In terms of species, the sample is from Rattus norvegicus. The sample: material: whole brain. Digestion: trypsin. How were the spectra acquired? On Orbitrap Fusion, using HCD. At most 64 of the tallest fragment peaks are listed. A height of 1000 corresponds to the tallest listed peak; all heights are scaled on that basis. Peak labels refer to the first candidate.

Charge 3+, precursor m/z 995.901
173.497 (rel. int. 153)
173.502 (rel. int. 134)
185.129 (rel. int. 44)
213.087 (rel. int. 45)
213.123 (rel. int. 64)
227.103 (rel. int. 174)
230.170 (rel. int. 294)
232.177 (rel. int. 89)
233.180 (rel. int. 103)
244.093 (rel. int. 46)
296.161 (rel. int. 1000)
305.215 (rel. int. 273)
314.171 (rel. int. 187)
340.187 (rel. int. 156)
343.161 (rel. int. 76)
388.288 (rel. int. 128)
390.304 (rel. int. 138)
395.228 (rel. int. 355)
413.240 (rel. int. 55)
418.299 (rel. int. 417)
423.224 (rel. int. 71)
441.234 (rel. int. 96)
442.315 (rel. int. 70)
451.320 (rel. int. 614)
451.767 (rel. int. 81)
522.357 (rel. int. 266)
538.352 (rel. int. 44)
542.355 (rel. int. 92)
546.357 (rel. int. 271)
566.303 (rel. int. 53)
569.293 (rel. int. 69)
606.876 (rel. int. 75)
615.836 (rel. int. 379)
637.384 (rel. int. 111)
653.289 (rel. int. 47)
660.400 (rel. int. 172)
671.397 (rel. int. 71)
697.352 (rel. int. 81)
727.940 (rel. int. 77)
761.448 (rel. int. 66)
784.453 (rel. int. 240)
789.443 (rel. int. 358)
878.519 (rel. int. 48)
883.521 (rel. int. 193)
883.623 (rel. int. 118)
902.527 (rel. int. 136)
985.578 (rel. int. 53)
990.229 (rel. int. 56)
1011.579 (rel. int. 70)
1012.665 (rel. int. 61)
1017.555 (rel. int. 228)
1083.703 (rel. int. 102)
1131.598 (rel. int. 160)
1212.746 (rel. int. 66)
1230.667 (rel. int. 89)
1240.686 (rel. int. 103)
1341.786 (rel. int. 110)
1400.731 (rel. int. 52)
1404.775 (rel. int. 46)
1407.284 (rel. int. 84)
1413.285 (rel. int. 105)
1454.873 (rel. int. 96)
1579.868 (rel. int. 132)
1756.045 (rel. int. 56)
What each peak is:
451.320 y(1)+
883.623 y(2)+
442.315 y(2)++
1012.665 y(3)+
1083.703 y(4)+
542.355 y(4)++
1212.746 y(5)+
606.876 y(5)++
1341.786 y(6)+
671.397 y(6)++
1454.873 y(7)+
727.940 y(7)++
1756.045 y(10)+
878.519 y(10)++
418.299 b(1)+
546.357 b(2)+
660.400 b(3)+
789.443 b(4)+
902.527 b(5)+
1017.555 b(6)+
1131.598 b(7)+
1230.667 b(8)+
1400.731 b(10)-H2O+
390.304 a(1)+
761.448 a(4)+
990.229 p-NH3+++
343.161 int. LDN
305.215 intact tag
Rank 1: (tmtpro)-LQNELDNVSTLLEEAEK(tmtpro)K(tmtpro) (0.99)
Mods: a TMTpro tag on the N-terminus, a TMTpro tag on K17 and a TMTpro tag on K18; Intensity explained: 44%; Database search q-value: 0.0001; From protein: Myosin-10 (Myh10, Q9JLT0); Organism: Rattus norvegicus; Neutral mass: 2984.681 Da; Residues the ladder does not order: S9-L11